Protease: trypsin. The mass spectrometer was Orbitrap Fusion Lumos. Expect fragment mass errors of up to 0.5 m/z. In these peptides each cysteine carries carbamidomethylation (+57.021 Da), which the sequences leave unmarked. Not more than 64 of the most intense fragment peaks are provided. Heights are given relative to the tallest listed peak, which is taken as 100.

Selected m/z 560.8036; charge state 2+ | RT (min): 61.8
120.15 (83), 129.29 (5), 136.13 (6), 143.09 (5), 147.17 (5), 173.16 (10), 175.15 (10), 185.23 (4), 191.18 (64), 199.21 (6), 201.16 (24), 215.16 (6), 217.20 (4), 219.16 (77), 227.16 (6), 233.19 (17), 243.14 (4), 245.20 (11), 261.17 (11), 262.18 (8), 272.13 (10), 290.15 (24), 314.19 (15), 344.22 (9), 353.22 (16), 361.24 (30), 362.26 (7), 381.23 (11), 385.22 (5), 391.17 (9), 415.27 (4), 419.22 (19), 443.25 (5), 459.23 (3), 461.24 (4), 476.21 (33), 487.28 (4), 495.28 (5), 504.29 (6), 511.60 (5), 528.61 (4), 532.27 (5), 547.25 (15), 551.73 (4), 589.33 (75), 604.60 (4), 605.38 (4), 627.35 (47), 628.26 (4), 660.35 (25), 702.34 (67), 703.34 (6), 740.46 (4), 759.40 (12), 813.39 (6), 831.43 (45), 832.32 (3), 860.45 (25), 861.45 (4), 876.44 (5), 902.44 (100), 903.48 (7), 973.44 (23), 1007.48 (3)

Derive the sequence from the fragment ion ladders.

Precursor m/z 560.8036 at 2+ works out to 1119.593 Da neutral mass.

y ladder (C-terminus first), start = water + proton (19.018):
y1 175.15: +156.13 = R
y 361.24: +186.09 = perhaps W, or A + D, or E + G, or S + V (order unknown)
y 476.21: +114.97 = D
y 589.33: +113.12 = L/I
y 702.34: +113.01 = L/I
y 831.43: +129.09 = E
y 902.44: +71.01 = A
y 973.44: +71.00 = A
Last y -> MH+ (whole peptide): 147.16 = F

Reading from the N-terminal end, the b series starts at a proton (1.007):
b2 219.16: +218.15 = perhaps A + F, or A + M(+15.99), or M + S (order unknown)
b3 290.15: +70.99 = A
b4 419.22: +129.07 = E
b5 532.27: +113.05 = L/I

Together the steps give FAAELLD{186.09}R, with each open stretch written as its mass. L stands for leucine or isoleucine, which have the same mass.

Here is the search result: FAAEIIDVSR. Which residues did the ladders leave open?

Gap 186.09 -> VS (186.100)
Total: 1119.592 Da calculated, 1119.593 Da from the precursor.

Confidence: near certain
Matched peaks: 175.15 y1, 191.18 a2, 201.16 b2-H2O, 219.16 b2, 245.20 y2-NH3, 272.13 b3-H2O, 290.15 b3, 344.22 y3-NH3, 361.24 y3, 362.26 y3 iso1, 391.17 a4, 419.22 b4, 459.23 y4-NH3, 476.21 y4, 487.28 y9(2+), 504.29 a5, 532.27 b5, 589.33 y5, 627.35 b6-H2O, 628.26 b6-H2O iso1, 702.34 y6, 703.34 y6 iso1, 813.39 y7-H2O, 831.43 y7, 832.32 y7 iso1, 902.44 y8, 903.48 y8 iso1, 973.44 y9